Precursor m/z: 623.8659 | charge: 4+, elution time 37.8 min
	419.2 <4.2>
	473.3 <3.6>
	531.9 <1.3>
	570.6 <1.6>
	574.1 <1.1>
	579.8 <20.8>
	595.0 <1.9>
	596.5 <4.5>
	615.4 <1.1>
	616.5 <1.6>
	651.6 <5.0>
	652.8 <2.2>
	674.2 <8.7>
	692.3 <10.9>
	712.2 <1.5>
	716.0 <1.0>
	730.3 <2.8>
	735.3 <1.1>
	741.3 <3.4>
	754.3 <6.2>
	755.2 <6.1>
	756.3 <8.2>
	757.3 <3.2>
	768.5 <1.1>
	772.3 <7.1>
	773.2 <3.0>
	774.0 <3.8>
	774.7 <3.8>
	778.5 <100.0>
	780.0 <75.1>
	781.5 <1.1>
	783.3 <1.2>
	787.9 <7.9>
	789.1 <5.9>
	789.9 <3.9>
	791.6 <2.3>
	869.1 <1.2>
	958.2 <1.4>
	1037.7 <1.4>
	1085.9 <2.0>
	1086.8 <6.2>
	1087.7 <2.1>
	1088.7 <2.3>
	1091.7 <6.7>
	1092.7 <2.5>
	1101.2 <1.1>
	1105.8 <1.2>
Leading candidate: (tmtpro)-NPNK(tmtpro)ELK(tmtpro)PGENSPR - high
PTMs: a TMTpro tag on the N-terminus, a TMTpro tag on K4 and a TMTpro tag on K7; Monoisotopic mass: 2491.4329 Da; Precursor mass error: +0.7 ppm; Matched intensity: 20%; From protein: ALK tyrosine kinase receptor (ALK, Q9UM73); Position in protein: 659-672; Precursor neutral mass: 2491.434 Da; Order taken from the database: P2-E5, L6-K7, P8-E10, N11-R14
Ion assignments:
b1: 419.2
y4: 473.3
b7 3+: 579.8
b5 2+: 596.5
y9 2+: 651.6
b10 3+: 674.2
y13 3+: 692.3
y7: 756.3
y7 M+1: 757.3

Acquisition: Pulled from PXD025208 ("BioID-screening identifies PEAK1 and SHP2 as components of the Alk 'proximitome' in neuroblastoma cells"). The biological material was derived from Homo sapiens. Experimental condition: strain: neuroblastoma cell line expressing inducible ALK-BirA*; material: cells; extract: streptavidin pull-down of biotinylated proteins. Digestion protease: trypsin. Spectra were acquired by CID fragmentation; the instrument was Orbitrap Fusion Lumos. The fragment scans are low resolution (about ±0.5 m/z).